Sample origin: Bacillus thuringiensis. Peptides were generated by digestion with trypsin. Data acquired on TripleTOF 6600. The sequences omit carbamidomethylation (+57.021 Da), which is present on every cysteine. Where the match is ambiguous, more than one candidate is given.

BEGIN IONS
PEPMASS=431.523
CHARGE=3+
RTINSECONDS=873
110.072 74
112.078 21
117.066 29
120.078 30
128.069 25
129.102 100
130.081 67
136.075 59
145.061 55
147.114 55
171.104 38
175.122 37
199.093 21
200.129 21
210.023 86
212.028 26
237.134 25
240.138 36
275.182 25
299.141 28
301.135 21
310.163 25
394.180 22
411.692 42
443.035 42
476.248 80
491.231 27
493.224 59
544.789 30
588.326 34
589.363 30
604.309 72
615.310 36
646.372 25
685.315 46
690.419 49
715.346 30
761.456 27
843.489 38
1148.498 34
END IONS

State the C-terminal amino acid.
Lysine, symbol K.

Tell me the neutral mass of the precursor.
Multiplying (m/z − 1.00728) by 3 gives a neutral mass of 1291.547 Da.

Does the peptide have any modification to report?
None.

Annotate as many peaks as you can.
110.072 immonium H | 117.066 a2 | 129.102 y1-H2O | 136.075 immonium Y | 145.061 b2 | 147.114 y1 | 411.692 y7^2 | 493.224 y8^2 | 685.315 y6 | 1148.498 y9

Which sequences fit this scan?
GSYYHSSNSYK
Match probability: 99%

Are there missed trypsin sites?
Missed cleavages: none.

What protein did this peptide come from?
Preprotein translocase (CN899_27550, A0A9X7GGE2), residues 22 to 32 (not unique: other genes encoding it, 11).